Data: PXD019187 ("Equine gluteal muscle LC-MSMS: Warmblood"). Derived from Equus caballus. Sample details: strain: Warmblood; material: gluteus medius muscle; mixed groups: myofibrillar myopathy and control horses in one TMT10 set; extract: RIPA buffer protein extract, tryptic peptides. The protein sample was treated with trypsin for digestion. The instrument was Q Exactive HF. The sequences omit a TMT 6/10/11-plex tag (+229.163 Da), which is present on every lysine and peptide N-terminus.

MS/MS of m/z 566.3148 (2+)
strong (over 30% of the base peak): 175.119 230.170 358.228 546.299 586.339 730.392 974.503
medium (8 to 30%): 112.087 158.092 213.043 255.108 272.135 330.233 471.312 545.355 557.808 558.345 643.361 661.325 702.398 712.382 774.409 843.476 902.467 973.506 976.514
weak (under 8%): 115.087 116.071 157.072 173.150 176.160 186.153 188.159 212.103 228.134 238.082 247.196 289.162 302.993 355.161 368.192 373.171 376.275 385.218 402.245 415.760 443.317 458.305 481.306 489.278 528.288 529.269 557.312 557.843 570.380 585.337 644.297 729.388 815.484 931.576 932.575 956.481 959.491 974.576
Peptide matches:
1. QIDGSLNR, 99%
Chemical formula: C44[13C]4H83N14[15N]O16; Calculated mass: 1130.6247 Da; Error: -8.5 ppm; Matched intensity: 69%; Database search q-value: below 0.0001; Stretches of unproven order: none
Explained peaks: 112.087 imm R-17, 158.092 y1-17, 175.119 y1, 228.134 internal LN, 230.170 whole tag, 272.135 y2-17, 289.162 y2, 330.233 a1, 358.228 b1, 373.171 internal IDGS, 385.218 y3-17, 402.245 y3, 443.317 a2, 471.312 b2, 489.278 y4, 528.288 y5-18, 529.269 y5-17, 546.299 y5, 557.312 prec-18(2+), 557.808 prec-17(2+), 558.345 a3, 586.339 b3, 643.361 b4, 644.297 y6-17, 661.325 y6, 702.398 a5, 712.382 b5-18, 730.392 b5, 774.409 y7, 815.484 a6, 843.476 b6